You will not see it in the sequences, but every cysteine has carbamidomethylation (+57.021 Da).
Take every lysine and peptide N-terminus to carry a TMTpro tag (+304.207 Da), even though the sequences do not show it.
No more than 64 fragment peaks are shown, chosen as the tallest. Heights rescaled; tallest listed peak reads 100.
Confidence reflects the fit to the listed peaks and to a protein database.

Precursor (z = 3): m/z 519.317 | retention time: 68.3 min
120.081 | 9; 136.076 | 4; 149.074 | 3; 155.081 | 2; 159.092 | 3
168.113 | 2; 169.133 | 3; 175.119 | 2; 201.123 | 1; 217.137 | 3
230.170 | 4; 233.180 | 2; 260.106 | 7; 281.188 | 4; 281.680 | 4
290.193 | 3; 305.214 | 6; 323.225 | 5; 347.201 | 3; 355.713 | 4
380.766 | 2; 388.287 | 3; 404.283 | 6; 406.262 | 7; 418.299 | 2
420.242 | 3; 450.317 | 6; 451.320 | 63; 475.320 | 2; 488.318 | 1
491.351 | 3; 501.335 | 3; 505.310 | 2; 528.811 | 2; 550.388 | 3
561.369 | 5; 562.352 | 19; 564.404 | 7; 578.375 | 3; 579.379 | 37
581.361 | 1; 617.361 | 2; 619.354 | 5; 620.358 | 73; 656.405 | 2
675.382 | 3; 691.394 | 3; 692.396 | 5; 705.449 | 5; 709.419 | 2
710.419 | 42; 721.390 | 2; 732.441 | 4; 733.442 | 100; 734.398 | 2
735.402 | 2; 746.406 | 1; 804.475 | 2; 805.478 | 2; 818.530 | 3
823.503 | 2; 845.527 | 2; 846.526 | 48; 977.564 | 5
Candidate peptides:
1) VTDIIMQK	0.99
Modified residues: only the fixed ones; Molecular formula: C57[13C]14H124N12[15N]4O19S; Calculated monoisotopic mass: 1554.9300 Da; Explained intensity: 76%; Backbone bonds with an ion: 6 of 7; Source protein: Kinesin-like protein KIF21A (Kif21a, Q9QXL2); Protein's organism: Mus musculus; Observed mass: 1554.929 Da
What each peak is:
451.320  y1
579.379  y2
290.193  y2²⁺
710.419  y3
355.713  y3²⁺
823.503  y4
404.283  b1
620.358  b3
733.442  b4
846.526  b5
977.564  b6
561.369  y2-H2O
562.352  y2-NH3
281.680  y2-NH3²⁺
347.201  y3-NH3²⁺
705.449  a4
818.530  a5
260.106  MQ internal
305.214  cleaved tag

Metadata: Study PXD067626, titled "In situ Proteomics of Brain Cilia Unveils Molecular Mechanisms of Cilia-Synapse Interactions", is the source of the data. The sample originates from Mus musculus. Sample details: extract: streptavidin-enriched biotinylated proteins; fraction: fraction 8. Proteins were cut into peptides with trypsin. The fragmentation method was HCD.